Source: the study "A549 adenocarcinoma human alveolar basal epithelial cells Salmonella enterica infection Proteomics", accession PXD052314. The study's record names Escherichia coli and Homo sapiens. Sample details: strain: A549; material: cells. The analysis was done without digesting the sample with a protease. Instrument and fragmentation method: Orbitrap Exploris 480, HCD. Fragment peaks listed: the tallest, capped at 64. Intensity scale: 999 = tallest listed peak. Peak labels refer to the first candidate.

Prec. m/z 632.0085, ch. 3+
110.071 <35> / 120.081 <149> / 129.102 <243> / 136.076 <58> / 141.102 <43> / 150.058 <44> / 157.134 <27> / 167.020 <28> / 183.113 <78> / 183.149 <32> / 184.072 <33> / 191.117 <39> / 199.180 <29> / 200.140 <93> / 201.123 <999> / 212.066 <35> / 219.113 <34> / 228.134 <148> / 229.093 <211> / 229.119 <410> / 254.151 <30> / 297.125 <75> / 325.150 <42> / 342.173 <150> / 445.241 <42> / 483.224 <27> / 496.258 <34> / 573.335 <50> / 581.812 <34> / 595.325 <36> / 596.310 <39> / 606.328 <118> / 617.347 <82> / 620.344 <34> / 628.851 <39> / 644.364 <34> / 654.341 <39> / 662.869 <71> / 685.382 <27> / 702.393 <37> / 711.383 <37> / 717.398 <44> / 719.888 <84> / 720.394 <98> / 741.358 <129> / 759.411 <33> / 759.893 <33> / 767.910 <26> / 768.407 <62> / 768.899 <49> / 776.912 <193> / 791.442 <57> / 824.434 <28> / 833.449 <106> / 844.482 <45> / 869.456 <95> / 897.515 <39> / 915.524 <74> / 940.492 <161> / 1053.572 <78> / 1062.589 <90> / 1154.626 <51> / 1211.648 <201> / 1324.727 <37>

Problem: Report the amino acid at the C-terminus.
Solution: Methionine, written M.

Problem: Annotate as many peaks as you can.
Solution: {"y1": 150.058, "y2": 297.125, "y4": 496.258, "y7": 741.358, "y8": 869.456, "y9": 940.492, "y10": 1053.572, "y11": 1154.626, "y12": 1211.648, "y12^2+": 606.328, "y13": 1324.727, "y13^2+": 662.869, "y14^2+": 719.888, "y15^2+": 776.912, "y16^2+": 833.449, "b2": 229.119, "y14-NH3^2+": 711.383, "y15-H2O^2+": 767.910, "y15-NH3^2+": 768.407, "a2": 201.123, "internal AF-CO": 191.117, "internal AK": 200.140, "internal AF": 219.113, "internal IN": 228.134, "internal NN": 229.093, "immonium F": 120.081, "y14^2+ isotope": 720.394}

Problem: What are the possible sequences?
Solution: DLINNLGTIAKSGTKAFM - high, 99%

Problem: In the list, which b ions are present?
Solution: b2.

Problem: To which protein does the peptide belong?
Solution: Heat shock protein HSP 90-alpha A2 (HSP90AA2P, Q14568, Homo sapiens), residues 102 to 119 (other genes whose proteins hold it: 2).

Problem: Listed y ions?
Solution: y1, y2, y4, y7, y8, y9, y10, y11, y12, y13, y14, y15 and y16.

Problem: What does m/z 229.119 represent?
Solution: The signal at m/z 229.119 is annotated b2: the first 2 residues (DL), charge 1+.